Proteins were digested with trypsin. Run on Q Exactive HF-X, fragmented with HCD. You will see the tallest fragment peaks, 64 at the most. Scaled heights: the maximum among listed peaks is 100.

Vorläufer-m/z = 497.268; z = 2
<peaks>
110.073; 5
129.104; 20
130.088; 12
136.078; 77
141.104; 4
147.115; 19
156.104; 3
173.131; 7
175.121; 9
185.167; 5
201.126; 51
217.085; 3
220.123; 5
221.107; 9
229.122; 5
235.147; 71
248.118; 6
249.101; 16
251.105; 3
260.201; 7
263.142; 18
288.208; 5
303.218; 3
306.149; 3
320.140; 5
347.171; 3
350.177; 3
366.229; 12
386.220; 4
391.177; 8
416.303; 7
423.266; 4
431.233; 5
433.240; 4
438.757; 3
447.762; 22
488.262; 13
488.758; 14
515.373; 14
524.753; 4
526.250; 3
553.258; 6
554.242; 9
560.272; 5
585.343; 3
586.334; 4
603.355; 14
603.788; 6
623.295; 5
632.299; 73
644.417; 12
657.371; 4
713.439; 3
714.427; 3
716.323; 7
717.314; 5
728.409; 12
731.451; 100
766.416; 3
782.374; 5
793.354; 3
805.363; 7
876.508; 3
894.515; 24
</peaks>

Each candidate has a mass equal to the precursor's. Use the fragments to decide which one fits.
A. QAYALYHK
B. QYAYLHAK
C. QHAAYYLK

Candidate C. b and y ions matched in the spectrum: 2 for A, 2 for B and 7 for C.

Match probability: 99%
Identified fragments: 147.115 -> y1, 260.201 -> y2, 423.266 -> y3, 586.334 -> y4, 657.371 -> y5, 728.409 -> y6, 433.240 -> y7++, 129.104 -> y1-H2O, 130.088 -> y1-NH3, 248.118 -> b2-H2O, 249.101 -> b2-NH3, 320.140 -> b3-NH3, 391.177 -> b4-NH3, 553.258 -> b5-H2O, 554.242 -> b5-NH3, 716.323 -> b6-H2O, 717.314 -> b6-NH3, 488.262 -> precursor-H2O++, 488.758 -> precursor-NH3++, 306.149 -> int AAY, 110.073 -> imm(H), 136.078 -> imm(Y)
Likely also present: VYSEVLRK/2 at m/z 497.30, with 263.142 -> b2, 303.218 -> y2, 350.177 -> b3, 416.303 -> y3, 515.373 -> y4, 644.417 -> y5, 731.451 -> y6, 894.515 -> y7